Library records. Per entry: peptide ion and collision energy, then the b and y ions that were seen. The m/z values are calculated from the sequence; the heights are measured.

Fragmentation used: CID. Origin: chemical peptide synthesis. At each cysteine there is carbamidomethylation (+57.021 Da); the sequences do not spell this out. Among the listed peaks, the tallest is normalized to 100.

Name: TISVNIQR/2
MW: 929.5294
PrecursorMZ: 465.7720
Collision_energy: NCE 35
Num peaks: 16
175.119 2 y1
215.139 25 b2
302.171 3 b3
303.178 3 y2
315.190 1 y5^2
358.706 3 y6^2
401.239 2 b4
415.248 1 y7^2
416.262 4 y3
515.282 1 b5
530.305 10 y4
628.366 1 b6
629.373 5 y5
716.405 100 y6
756.425 1 b7
829.489 1 y7

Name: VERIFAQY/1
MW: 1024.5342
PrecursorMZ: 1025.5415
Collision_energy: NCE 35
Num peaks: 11
310.140 1 y2
381.177 1 y3
385.219 16 b3
498.303 6 b4
528.245 3 y4
641.329 2 y5
645.372 7 b5
716.409 19 b6
797.430 100 y6
844.468 75 b7
926.473 2 y7

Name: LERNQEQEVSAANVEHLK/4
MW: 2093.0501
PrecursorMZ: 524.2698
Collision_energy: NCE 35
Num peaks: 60
147.113 1 y1
176.104 1 y4^3
199.132 3 y3^2
200.121 1 b3^2
209.127 1 y5^3
243.134 11 b2
247.141 1 y6^3
257.143 3 b4^2
260.197 5 y2
263.653 1 y4^2
294.500 1 y8^3
313.187 8 y5^2
321.172 7 b5^2
323.510 2 y9^3
356.533 2 y10^3
370.208 13 y6^2
385.693 31 b6^2
397.256 11 y3
399.235 12 b3
399.547 12 y11^3
405.727 14 y7^2
441.246 39 y8^2
442.233 19 y12^3
449.723 27 b7^2
484.762 73 y9^2
485.248 73 y13^3
513.278 14 b4
514.244 35 b8^2
526.298 1 y4
534.296 36 y10^2
563.778 20 b9^2
565.948 3 y15^3
598.817 100 y11^2
607.294 14 b10^2
612.294 27 b16^3
625.367 23 y5
641.337 18 b5
642.813 15 b11^2
649.989 7 b17^3
662.846 98 y12^2
678.331 14 b12^2
727.368 22 y13^2
735.353 15 b13^2
739.410 18 y6
770.379 13 b6
784.887 1 b14^2
810.447 10 y7
848.418 1 y15^2
849.408 2 b15^2
881.484 7 y8
898.438 4 b7
926.469 1 y16^2
968.516 8 y9
974.480 1 b17^2
990.990 1 y17^2
1027.480 2 b8
1067.584 1 y10
1126.549 1 b9
1196.627 1 y11
1213.581 1 b10

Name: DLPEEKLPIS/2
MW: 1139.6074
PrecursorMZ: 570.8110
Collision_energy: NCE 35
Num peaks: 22
219.134 1 y2
229.118 1 b2
279.186 1 y5^2
316.187 4 y3
326.171 1 b3
408.229 1 y7^2
413.221 1 b7^2
429.271 1 y4
456.755 100 y8^2
461.748 6 b8^2
513.297 1 y9^2
518.290 9 b9^2
557.366 2 y5
584.256 1 b5
686.408 2 y6
712.351 1 b6
815.451 1 y7
825.435 7 b7
912.504 5 y8
922.488 1 b8
1025.588 1 y9
1035.572 1 b9

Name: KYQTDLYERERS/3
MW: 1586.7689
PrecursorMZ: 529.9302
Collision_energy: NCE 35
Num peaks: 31
196.100 1 y3^2
210.616 1 b3^2
261.140 1 b4^2
262.151 1 y2
274.151 2 y4^2
292.166 2 b2
338.672 1 y5^2
375.195 1 b6^2
391.194 1 y3
420.204 1 y6^2
420.224 1 b3
456.727 1 b7^2
476.746 29 y7^2
521.248 1 b8^2
521.272 1 b4
534.259 1 y8^2
547.295 1 y4
584.783 10 y9^2
599.299 1 b9^2
636.299 7 b5
648.813 19 y10^2
663.820 1 b10^2
676.337 1 y5
730.344 100 y11^2
741.870 1 b11^2
749.383 1 b6
839.401 1 y6
912.446 1 b7
952.485 1 y7
1041.489 1 b8
1067.512 1 y8

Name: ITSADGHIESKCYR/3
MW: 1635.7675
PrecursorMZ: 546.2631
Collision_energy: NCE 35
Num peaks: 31
175.119 1 y1
215.139 7 b2
302.171 1 b3
338.182 1 y2
341.661 1 b7^2
357.174 3 y5^2
373.208 1 b4
398.203 1 b8^2
421.695 1 y6^2
478.237 1 y7^2
488.235 1 b5
498.213 1 y3
546.766 1 y8^2
570.288 1 b11^2
575.277 6 y9^2
626.308 1 y4
632.791 4 y10^2
650.304 1 b12^2
668.309 7 y11^2
682.315 25 b7
711.825 100 y12^2
731.835 1 b13^2
762.349 43 y13^2
795.400 1 b8
842.383 1 y6
924.442 1 b9
955.467 1 y7
1092.526 1 y8
1139.569 1 b11
1149.547 1 y9
1264.574 1 y10

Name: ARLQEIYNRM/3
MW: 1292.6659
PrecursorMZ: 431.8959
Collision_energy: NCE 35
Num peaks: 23
150.058 27 y1
171.118 1 b3^2
228.146 5 b2
235.148 2 b4^2
292.136 18 y4^2
306.159 1 y2
341.230 8 b3
348.679 19 y5^2
356.211 78 b6^2
420.202 32 y3
437.743 7 b7^2
469.288 5 b4
477.229 1 y7^2
494.764 1 b8^2
533.771 2 y8^2
572.815 9 b9^2
583.266 100 y4
598.331 33 b5
611.822 1 y9^2
696.350 10 y5
711.415 9 b6
825.392 1 y6
874.478 1 b7